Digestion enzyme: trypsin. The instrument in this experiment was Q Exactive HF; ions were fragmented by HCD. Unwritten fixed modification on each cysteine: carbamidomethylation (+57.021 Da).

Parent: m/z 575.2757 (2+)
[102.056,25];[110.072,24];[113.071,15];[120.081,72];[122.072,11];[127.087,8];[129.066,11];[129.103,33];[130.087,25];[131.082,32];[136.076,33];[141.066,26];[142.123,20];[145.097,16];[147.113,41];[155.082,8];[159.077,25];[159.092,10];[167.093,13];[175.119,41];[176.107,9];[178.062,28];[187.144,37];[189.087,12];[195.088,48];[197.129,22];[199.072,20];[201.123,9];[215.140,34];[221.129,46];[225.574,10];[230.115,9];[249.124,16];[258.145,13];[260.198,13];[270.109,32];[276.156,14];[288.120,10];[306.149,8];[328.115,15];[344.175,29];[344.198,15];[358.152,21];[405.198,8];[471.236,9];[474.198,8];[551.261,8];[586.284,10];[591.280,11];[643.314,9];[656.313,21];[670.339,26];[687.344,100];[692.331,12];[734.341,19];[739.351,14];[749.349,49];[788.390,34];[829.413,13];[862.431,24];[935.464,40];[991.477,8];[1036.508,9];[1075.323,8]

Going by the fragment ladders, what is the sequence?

Converting the precursor at m/z 575.2757 (2+) to neutral mass gives 1148.537 Da.

y series | from C-terminus | start H2O + H+ (19.018):
y1 147.113: +128.095 = K
y2 276.156: +129.043 = E
y3 405.198: +129.042 = E
y4 591.280: +186.082 = W
y5 692.331: +101.051 = T
y6 749.349: +57.018 = G
y7 862.431: +113.082 = L/I
y8 991.477: +129.046 = E
MH+ exceeds the last y ion by 158.07, corresponding to possibly A + S, or G + T (order not shown)

b series, N-terminal residue first, counted from a proton (1.007):
b2 159.077: +158.070 = possibly A + S, or G + T (order not shown)
b3 288.120: +129.043 = E

These singly charged ions give only part of the sequence: {158.070}ELGTWEEK. Mass does not tell L from I, so L stands for either.

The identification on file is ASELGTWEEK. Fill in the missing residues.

Gap 158.070 -> AS (158.069)
Whole peptide: calculated 1148.535 Da, measured 1148.537.

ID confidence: 0.99
Interpreted peaks: 102.056 imm E, 129.103 y1-H2O, 130.087 y1-NH3, 131.082 a2, 141.066 b2-H2O, 147.113 y1, 159.077 b2, 159.092 imm W, 258.145 y2-H2O, 270.109 b3-H2O, 276.156 y2, 288.120 b3, 405.198 y3, 474.198 internal GTWE, 591.280 y4, 692.331 y5, 749.349 y6, 862.431 y7, 991.477 y8